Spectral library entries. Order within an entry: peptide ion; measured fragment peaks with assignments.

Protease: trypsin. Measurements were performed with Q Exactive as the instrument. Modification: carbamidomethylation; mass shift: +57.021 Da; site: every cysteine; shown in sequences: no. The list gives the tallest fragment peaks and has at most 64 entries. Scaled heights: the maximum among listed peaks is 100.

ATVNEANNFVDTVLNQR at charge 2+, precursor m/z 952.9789
136.076 15
173.092 13 b2
175.119 12 y1
214.119 11 VN internal
233.129 7
235.120 44
244.093 21 NE internal
254.150 21 b3-H2O
258.144 7
261.124 9
303.178 18 y2
308.090 7
315.131 16 NEA internal
343.162 9 VNE internal
346.209 9
380.172 16
386.205 10 b4
398.170 8
417.221 52 y3
497.237 11 b5-H2O
498.224 9 b5-NH3
509.273 10
515.247 23 b5
530.305 66 y4
551.246 7
568.276 10 b6-H2O
569.264 7 b6-NH3
586.285 6 b6
629.375 23 y5
672.339 8
690.287 6
700.324 7 b7
730.423 49 y6
779.346 6
797.343 12 b8-NH3
814.370 8 b8
845.450 97 y7
933.469 6
933.969 9
935.960 7
942.972 30
943.472 50
944.519 100 y8
944.968 11
961.442 10 b9
1091.587 62 y9
1124.602 16
1188.600 8 y10-NH3
1195.640 8
1205.630 50 y10
1213.601 7
1302.646 13 y11-NH3
1319.672 77 y11
1358.686 8
1373.686 13 y12-NH3
1390.711 68 y12
1502.734 7 y13-NH3
1505.773 7
1506.783 8
1519.750 23 y13
1616.778 8 y14-NH3
1633.795 19 y14
1668.845 9
1669.832 14
Conf.: almost certain, 99%